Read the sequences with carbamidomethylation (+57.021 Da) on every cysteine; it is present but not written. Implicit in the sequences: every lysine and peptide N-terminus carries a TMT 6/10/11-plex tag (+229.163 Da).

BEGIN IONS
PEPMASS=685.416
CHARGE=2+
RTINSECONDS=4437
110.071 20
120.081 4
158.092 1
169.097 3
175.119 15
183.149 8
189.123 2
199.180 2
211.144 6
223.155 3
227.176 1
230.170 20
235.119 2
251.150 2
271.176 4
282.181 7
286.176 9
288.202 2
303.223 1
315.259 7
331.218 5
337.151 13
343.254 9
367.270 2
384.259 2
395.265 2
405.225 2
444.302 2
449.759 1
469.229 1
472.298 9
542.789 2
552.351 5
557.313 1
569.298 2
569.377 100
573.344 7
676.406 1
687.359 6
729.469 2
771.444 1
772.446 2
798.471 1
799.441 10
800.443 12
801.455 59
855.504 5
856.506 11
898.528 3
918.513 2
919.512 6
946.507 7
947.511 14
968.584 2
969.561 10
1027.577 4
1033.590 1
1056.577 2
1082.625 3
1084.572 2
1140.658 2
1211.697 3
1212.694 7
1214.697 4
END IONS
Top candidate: IETLDPALIR
Match confidence: 99%
PTMs: only the fixed ones; Monoisotopic mass: 1368.8180 Da; From protein: 26S proteasome regulatory subunit 4 (PSMC1, P62191); Position in protein: 334-343; Measured neutral mass: 1368.817 Da
Fragment ions:
y5	569.377
b5	801.455
tag ion	230.170
y1	175.119
b2	472.298
b1	343.254
int PAL	282.181
b3	573.344
a1	315.259
y5-NH3	552.351
y9	1027.577
y2-NH3	271.176
int PA	169.097
y8	898.528
b8	1082.625
y2	288.202
y3-NH3	384.259
int PALI	395.265
a2	444.302
int LI-CO	199.180
y1-NH3	158.092
precursor-H2O^2	676.406
int LI	227.176

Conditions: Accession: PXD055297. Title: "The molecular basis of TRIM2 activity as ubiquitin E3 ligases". Species listed for the study: Homo sapiens and Mus musculus. Recorded for this sample: method: TMT isobaric labelling, high pH reversed-phase fractionation, nanoLC-MS/MS DDA; fraction: fraction 11. Protein digestion was performed with trypsin. Ion dissociation was performed by HCD.